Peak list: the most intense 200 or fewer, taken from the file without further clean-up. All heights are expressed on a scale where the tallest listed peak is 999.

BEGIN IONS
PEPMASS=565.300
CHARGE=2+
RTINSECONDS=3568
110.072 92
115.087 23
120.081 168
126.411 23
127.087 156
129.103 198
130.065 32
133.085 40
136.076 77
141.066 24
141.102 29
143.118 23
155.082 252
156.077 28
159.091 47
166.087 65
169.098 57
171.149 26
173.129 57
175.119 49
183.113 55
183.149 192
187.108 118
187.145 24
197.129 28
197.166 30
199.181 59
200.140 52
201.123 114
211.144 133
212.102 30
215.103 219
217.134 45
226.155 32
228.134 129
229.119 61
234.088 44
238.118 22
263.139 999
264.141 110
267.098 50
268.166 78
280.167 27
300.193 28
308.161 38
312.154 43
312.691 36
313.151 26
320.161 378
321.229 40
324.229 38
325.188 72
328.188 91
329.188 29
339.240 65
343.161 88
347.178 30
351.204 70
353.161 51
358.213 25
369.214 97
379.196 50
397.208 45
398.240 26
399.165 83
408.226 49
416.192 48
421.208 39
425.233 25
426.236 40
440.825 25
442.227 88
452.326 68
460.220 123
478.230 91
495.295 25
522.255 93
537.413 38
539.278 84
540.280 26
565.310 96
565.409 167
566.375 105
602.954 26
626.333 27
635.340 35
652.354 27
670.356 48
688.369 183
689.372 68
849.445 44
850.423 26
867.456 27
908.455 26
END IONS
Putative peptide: VDLNPIGTGPF
Match confidence: 99%
Mods: none
Chemical formula: C52H80N12O16
Share of listed intensity explained: 64%
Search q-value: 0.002
Neutral mass: 1128.585 Da
Peak annotations:
120.081 → F immonium
127.087 → int. GP-CO
155.082 → int. GP
166.087 → y1+
183.149 → int. PI-CO
187.108 → a2+
200.140 → int. LN-CO
201.123 → int. DL-CO
211.144 → int. PI
212.102 → int. NP
215.103 → b2+
228.134 → int. LN
229.119 → int. DL
263.139 → y2+
264.141 → y2+ M+1
268.166 → int. PIG
300.193 → a3+
313.151 → int. GTGP
320.161 → y3+
325.188 → int. LNP
328.188 → b3+
343.161 → int. DLN
369.214 → int. PIGT
421.208 → y4+
426.236 → int. PIGTG
442.227 → b4+
460.220 → y5-H2O+
478.230 → y5+
522.255 → b5-NH3+
539.278 → b5+
540.280 → b5+ M+1
635.340 → b6-NH3+
670.356 → y7-H2O+
688.369 → y7+
689.372 → y7+ M+1
849.445 → b9-H2O+
850.423 → b9-NH3+
867.456 → b9+

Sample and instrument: Proteolysis: trypsin. MS instrument: Q Exactive | fragmentation: HCD.